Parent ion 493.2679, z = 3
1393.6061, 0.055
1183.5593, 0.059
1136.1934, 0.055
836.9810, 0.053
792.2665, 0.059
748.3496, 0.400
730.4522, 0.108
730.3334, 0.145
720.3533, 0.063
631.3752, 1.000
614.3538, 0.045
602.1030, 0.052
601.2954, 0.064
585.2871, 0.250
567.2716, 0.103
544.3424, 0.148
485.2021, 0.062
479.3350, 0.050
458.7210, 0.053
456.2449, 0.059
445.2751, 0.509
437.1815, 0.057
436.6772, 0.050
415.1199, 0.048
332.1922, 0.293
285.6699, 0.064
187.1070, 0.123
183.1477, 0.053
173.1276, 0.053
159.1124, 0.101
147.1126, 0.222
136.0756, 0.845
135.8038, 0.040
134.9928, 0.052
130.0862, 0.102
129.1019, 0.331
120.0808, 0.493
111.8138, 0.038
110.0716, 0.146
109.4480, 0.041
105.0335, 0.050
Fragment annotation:
- 129.1019: y1-18
- 130.0862: y1-17
- 136.0756: imm. Y
- 147.1126: y1
- 159.1124: int. VS-28
- 187.1070: int. VS
- 332.1922: y3
- 445.2751: y4
- 456.2449: b4
- 458.7210: b8-18^2
- 544.3424: y5
- 567.2716: b5-18
- 585.2871: b5
- 614.3538: y6-17
- 631.3752: y6
- 720.3533: a6
- 730.3334: b6-18
- 748.3496: b6
Likeliest peptide: (fo)-VKAEEYVSVLGQK (0.85)
Theoretical neutral mass: 1476.7824 Da | Precursor error: -0.4 ppm | Share of listed intensity explained: 73% | Backbone bonds with an ion: 8 of 12 | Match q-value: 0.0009 | Protein match: DUF541 domain-containing protein (SAMN05444388_11433, A0A1M6XYU0) | Residues: 161-173 | Protein's organism: Flavobacterium johnsoniae | Neutral mass: 1476.782 Da | Residues whose order the peaks leave open: V1-E4, G11-Q12

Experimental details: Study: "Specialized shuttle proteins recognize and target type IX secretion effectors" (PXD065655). The specimen is from Flavobacterium johnsoniae. Recorded for this sample: strain: CJ1827 (streptomycin-resistant derivative of ATCC 17061); material: cell lysate; medium: Casitone Yeast Extract (CYE); extract: anti-GFP co-immunoprecipitation after DSSO cross-linking. Digestion was done with trypsin. Acquisition was done on Q Exactive Plus. Charge deconvolution was applied to those fragments whose charge was readable.